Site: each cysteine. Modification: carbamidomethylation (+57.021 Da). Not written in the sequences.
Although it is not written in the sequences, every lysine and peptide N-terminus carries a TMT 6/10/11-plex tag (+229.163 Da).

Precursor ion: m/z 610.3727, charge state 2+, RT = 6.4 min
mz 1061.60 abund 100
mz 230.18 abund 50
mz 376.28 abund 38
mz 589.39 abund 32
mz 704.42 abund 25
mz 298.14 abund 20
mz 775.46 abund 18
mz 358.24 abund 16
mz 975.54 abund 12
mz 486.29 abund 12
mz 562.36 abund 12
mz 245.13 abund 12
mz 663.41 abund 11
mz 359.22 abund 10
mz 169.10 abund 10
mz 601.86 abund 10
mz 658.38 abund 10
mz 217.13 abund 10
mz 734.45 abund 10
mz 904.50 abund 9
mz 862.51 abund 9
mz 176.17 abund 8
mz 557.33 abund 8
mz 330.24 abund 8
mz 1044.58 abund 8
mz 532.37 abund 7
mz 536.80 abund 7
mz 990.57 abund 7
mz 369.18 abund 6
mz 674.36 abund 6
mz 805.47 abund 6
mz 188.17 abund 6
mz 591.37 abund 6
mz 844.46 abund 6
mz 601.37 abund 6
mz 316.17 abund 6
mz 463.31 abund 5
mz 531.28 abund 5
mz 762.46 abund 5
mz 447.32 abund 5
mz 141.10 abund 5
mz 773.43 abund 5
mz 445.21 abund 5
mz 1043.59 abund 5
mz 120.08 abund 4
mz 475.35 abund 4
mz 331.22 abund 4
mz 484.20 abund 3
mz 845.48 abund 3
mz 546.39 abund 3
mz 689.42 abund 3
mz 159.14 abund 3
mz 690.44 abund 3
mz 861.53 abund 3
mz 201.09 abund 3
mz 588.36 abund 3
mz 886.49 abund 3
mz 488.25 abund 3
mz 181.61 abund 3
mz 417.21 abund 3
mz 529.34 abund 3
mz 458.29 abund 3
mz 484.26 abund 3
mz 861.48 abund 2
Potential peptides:
* EVSEVAK | highly likely, 95%
Elemental formula: C48[13C]8H96N10[15N]2O17; Mass error: +6.8 ppm; Bonds covered: 5 of 6; Taxon: Escherichia coli; Neutral mass: 1218.731 Da; Cleavage: one end was not made by the enzyme; Order taken from the database: S3-E4
Explained peaks:
y1 376.28
y2 447.32
y3 546.39
y5 762.46
y6 861.53
b1 359.22
b2 458.29
b4 674.36
b5 773.43
b6 844.46
a1 331.22
precursor-18^2+ 601.37
precursor-17^2+ 601.86

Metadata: The sample was prepared from Escherichia coli. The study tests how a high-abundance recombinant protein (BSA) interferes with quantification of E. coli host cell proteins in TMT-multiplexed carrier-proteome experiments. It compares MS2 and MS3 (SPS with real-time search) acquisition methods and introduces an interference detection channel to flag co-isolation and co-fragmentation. The sample: strain: DH5-alpha; material: cell lysate digest; medium: LB broth. Digestion: trypsin. Data were collected with HCD fragmentation on Orbitrap Fusion.